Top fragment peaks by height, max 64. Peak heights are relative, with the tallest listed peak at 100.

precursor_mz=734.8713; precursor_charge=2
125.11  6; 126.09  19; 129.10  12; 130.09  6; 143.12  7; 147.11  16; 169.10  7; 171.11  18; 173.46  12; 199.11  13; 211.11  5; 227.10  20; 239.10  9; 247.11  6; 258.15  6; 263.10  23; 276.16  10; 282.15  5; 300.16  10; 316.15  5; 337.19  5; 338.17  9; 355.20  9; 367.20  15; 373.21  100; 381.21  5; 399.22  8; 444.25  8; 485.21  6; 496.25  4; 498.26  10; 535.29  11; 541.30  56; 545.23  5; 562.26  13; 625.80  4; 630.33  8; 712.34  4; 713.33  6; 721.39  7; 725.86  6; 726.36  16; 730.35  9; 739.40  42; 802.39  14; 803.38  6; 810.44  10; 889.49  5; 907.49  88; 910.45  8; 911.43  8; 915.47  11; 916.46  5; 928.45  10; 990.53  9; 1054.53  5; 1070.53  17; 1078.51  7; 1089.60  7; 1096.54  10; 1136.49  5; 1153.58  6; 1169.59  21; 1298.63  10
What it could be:
1. K[+58.0055]EVM[+15.9949]PAPTPAPEK	0.65
2. [+58.0055]-KEVM[+15.9949]PAPTPAPEK	0.05
3. another sequence or form	0.30
Peak annotations (best match):
y1 +K: 147.11
y2 +E: 276.16
y3 +P: 373.21
y4 +A: 444.25
y5 +P: 541.30
y7 +PT: 739.40
y8 +A: 810.44
y9 +P: 907.49
y10 +M[+15.9949]: 1054.53
y11 +V: 1153.58
b2 +K[+58.0055]E: 316.15
b4 +VM[+15.9949]: 562.26
b6 +PA: 730.35
b8 +PT: 928.45
b10 +PA: 1096.54
y1-H2O: 129.10
y1-NH3: 130.09
y2-H2O: 258.15
y3-H2O: 355.20
y7-H2O: 721.39
y9-H2O: 889.49
y10-CH4SO: 990.53
y11-CH4SO: 1089.60
b4-CH4SO: 498.26
b4-NH3: 545.23
b6-H2O: 712.34
b6-NH3: 713.33
b8-NH3: 911.43
b10-H2O: 1078.51
parent-H2O^2+: 725.86
parent-NH3^2+: 726.36
int PA: 169.10
int PT-CO: 171.11
int PT: 199.11
int PE: 227.10
int VM[+15.9949]: 247.11
int PAPT: 367.20
int PAPTPA: 535.29

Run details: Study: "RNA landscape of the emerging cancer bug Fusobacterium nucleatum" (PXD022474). Sample organism: Fusobacterium nucleatum subsp. nucleatum ATCC 23726. Experimental condition: strain: ATCC 23726. Digest: trypsin. Precursors were fragmented using HCD; instrument: Orbitrap Fusion.